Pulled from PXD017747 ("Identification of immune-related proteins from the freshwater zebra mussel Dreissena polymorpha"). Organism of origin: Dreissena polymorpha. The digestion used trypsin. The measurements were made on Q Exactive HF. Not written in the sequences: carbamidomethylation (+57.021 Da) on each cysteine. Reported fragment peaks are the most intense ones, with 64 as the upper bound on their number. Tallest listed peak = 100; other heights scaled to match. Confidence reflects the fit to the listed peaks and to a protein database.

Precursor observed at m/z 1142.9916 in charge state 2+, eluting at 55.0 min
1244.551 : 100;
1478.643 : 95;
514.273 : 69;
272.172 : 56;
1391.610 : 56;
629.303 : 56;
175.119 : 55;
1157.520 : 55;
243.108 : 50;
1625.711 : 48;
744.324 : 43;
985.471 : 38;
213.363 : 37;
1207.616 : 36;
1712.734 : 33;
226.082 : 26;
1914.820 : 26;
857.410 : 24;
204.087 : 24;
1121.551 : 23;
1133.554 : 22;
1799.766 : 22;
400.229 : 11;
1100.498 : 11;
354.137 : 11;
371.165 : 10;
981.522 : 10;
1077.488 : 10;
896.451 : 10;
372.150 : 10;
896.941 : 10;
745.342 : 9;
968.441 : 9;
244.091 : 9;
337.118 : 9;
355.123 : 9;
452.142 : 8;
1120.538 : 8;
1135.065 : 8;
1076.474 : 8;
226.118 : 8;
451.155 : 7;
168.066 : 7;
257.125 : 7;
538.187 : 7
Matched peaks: y1 = 175.119 | y2 = 272.172 | y3 = 400.229 | y4 = 514.273 | y5 = 629.303 | y6 = 744.324 | y7 = 857.410 | y8 = 985.471 | y9 = 1100.498 | y10 = 1157.520 | y11 = 1244.551 | y12 = 1391.610 | y13 = 1478.643 | y14 = 1625.711 | y15 = 1712.734 | y16 = 1799.766 | y17 = 1914.820 | b2 = 243.108 | b3 = 371.165 | y8-17 = 968.441 | b2-17 = 226.082 | b3-17 = 354.137 | internal-QP = 226.118 | internal-QD = 244.091 | internal-QQ = 257.125 | internal-QQD = 372.150
Likeliest peptide: NQQDSSFSFSGDQIDDNQPR, probability 0.99
Calculated mass: 2283.9628 Da
Error: +2.5 ppm
Matched intensity: 78%
Cleavages seen: 18 of 19
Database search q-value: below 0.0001
Source protein: dihydropyrimidinase (DPMN_006551, A0A9D4MVN4)
Residues: 537-556
Neutral mass: 2283.969 Da
Residues the ladder does not order: N1-Q2